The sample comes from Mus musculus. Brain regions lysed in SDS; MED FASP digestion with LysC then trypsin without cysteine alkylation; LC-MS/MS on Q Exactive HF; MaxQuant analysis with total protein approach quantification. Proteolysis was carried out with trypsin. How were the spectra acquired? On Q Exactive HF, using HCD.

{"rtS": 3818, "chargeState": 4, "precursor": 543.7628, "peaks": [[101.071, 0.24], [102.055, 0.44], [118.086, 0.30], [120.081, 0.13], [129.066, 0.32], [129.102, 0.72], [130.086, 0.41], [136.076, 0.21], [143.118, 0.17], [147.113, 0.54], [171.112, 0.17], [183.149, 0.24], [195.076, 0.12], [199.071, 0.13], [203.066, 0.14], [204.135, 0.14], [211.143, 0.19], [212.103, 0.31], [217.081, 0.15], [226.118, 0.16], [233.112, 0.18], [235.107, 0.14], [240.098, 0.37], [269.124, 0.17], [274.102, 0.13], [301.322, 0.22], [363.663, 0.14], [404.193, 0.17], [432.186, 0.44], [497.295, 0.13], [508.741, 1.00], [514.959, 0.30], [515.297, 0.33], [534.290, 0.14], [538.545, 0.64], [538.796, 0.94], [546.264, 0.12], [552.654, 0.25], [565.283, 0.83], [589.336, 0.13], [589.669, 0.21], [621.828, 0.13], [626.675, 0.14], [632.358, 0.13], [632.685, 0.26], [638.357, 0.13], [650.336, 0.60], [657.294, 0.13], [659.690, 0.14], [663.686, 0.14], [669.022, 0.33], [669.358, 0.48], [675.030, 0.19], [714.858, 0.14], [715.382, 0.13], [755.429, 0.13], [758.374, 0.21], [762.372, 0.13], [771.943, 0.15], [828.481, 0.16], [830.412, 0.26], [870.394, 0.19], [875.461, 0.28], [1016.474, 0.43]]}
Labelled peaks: 101.07 Q immonium; 102.06 E immonium; 129.10 y1-H2O; 130.09 y1-NH3; 136.08 Y immonium; 147.11 y1; 195.08 b2-NH3; 204.14 y2; 212.10 b2; 269.12 b3; 274.10 int SEG; 404.19 a4; 432.19 b4; 497.30 y4; 508.74 y9++; 565.28 y10++; 621.83 y11++; 650.34 y12++; 657.29 b6; 714.86 y13++; 758.37 y14++; 830.41 y7; 1016.47 y9
Peptide call: NPGYPQSEGLLGECMVRHGK
P(correct): 0.99
Modifications: none; Error: -1.4 ppm; Intensity explained: 46%; Backbone bonds with an ion: 13 of 19; Protein: Endophilin-A2 (Sh3gl1, Q62419); Taxon: Mus musculus; Order not shown by the fragments: N1-P2, P5-Q6, G12-E13, C14-V16, R17-H18